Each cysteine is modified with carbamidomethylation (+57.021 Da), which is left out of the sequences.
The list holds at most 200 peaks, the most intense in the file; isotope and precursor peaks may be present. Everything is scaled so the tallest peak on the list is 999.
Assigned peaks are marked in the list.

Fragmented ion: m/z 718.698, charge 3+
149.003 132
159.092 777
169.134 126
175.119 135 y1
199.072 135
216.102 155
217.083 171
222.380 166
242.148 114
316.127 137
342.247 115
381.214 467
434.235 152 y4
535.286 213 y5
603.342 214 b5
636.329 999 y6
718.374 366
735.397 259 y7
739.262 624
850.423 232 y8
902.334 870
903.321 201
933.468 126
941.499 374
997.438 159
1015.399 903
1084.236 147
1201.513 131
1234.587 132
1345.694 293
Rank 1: KDFVILGGGQAAM(ox)DVTTTSAR, probable
Mods: oxidation on M13
Formula: C91H152N26O32S
Intensity explained: 24%
From protein: Eukaryotic translation initiation factor 3 subunit I (TIF34, A0A2J8CEY5)
Residues: 244-264

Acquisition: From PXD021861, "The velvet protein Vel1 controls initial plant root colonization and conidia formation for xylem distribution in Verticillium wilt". The material is from Verticillium dahliae JR2. Sample conditions: strain: JR2; material: mycelium; medium: potato dextrose medium; time: 72 h growth; extract: GFP-Trap affinity pull-down. Digest: trypsin. Data acquired on Q Exactive HF. The peak lists were processed by MaxQuant, which moves fragments of known charge to their 1+ m/z.